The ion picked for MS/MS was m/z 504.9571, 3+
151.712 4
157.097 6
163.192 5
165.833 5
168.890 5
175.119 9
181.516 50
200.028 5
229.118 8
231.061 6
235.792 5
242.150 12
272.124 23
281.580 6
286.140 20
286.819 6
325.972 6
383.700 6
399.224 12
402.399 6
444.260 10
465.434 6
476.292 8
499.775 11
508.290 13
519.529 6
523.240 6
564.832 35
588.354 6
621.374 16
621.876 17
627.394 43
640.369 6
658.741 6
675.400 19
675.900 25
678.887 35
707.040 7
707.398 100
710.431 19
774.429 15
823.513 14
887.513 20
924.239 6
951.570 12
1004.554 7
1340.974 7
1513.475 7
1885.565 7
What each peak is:
  157.097 b(2)
  175.119 y(1)
  229.118 internal DL
  242.150 internal LQ
  272.124 b(3)
  286.140 internal GDL
  399.224 internal GDLL
  444.260 y(7) 2+
  476.292 y(8)-CH4SO 2+
  499.775 y(8)-NH3 2+
  508.290 y(8) 2+
  564.832 y(9) 2+
  621.374 y(10) 2+
  621.876 y(10) 2+ iso1
  627.394 y(5)
  675.400 y(12)-CH4SO 2+
  675.900 y(12)-CH4SO 2+ iso1
  678.887 y(11) 2+
  707.398 y(12) 2+
  710.431 y(6)-CH4SO
  774.429 y(6)
  823.513 y(7)-CH4SO
  887.513 y(7)
  951.570 y(8)-CH4SO
Shortlist:
- VGDLLQIM[Oxidation]PNKLR, probability 99%
Monoisotopic mass: 1511.8494 Da
Precursor mass error: +0.1 ppm
Organism: Chlamydomonas reinhardtii
Order not fixed by the main ion series: P9-L12

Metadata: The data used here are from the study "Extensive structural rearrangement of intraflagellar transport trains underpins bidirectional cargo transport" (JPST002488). The sample was prepared from Chlamydomonas reinhardtii. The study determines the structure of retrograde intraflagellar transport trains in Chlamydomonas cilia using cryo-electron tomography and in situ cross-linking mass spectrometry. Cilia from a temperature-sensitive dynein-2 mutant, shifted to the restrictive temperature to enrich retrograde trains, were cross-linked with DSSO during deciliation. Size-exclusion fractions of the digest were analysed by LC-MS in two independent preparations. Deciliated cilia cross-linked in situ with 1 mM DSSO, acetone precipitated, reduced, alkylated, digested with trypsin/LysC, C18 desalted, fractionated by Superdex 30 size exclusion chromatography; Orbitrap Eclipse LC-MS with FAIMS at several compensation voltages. Sample conditions: strain: CC-4422 (dhc1b-3, mt+); genotype: dhc1b-3 temperature-sensitive dynein-2 heavy chain mutant; material: cilia; treatment: 34 °C for 10 hours, in situ DSSO cross-linking; medium: Tris-acetate-phosphate (TAP); extract: DSSO cross-linked peptides, size exclusion chromatography fraction; fraction: SEC C4. The peptides come from proteins digested with trypsin. Data were collected on Orbitrap Eclipse.